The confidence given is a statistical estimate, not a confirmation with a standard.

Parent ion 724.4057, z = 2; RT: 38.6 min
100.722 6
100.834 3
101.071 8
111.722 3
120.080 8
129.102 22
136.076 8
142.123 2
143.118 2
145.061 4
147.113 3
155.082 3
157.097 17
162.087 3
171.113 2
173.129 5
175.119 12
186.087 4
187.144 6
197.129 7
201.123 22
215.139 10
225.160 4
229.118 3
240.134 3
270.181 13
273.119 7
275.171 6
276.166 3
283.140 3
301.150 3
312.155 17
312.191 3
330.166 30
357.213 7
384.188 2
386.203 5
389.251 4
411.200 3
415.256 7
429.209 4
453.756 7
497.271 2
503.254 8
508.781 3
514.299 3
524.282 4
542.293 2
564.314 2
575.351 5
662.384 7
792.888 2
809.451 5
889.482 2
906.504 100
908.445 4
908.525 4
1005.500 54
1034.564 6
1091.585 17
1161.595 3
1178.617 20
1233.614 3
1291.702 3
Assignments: y1 = 175.119; y2 = 276.166; y3 = 389.251; y5 = 575.351; y6 = 662.384; y7 = 809.451; y8 = 906.504; y8++ = 453.756; y9 = 1034.564; y10 = 1091.585; y11 = 1178.617; y12 = 1291.702; b2 = 157.097; b3 = 270.181; b4 = 357.213; b6 = 542.293; y8-NH3 = 889.482; y9-H2O++ = 508.781; y11-NH3 = 1161.595; b6-H2O = 524.282; a2 = 129.102; a6 = 514.299; int(SG) = 145.061; int(LS-CO) = 173.129; int(GQ) = 186.087; int(LT-CO) = 187.144; int(LT-H2O) = 197.129; int(LS) = 201.123; int(LT) = 215.139; int(SGQ) = 273.119; int(GQP) = 283.140; int(LSGQ) = 386.203; imm. Q = 101.071; imm. F = 120.080
Peptide candidates:
- GVLSGQPFSSVLTR, probability 90%
PTMs: none; Monoisotopic mass: 1446.7831 Da; Share of listed intensity explained: 64%; Organism: Acetivibrio thermocellus; Measured neutral mass: 1446.797 Da; Order taken from the database: G1-V2, S10-V11

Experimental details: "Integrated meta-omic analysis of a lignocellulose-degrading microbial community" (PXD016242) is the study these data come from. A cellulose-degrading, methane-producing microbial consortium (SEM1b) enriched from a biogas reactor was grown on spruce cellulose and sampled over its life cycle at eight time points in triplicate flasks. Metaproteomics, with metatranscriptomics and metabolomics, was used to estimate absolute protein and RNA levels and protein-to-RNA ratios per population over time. Recorded for this sample: organism: SEM1b microbial consortium (Ruminiclostridium thermocellum, Coprothermobacter proteolyticus, Methanothermobacter thermautotrophicus and others); material: cells from culture; medium: spruce cellulose medium; time: 38 h. Enzyme: trypsin. These are HCD spectra acquired on Q Exactive.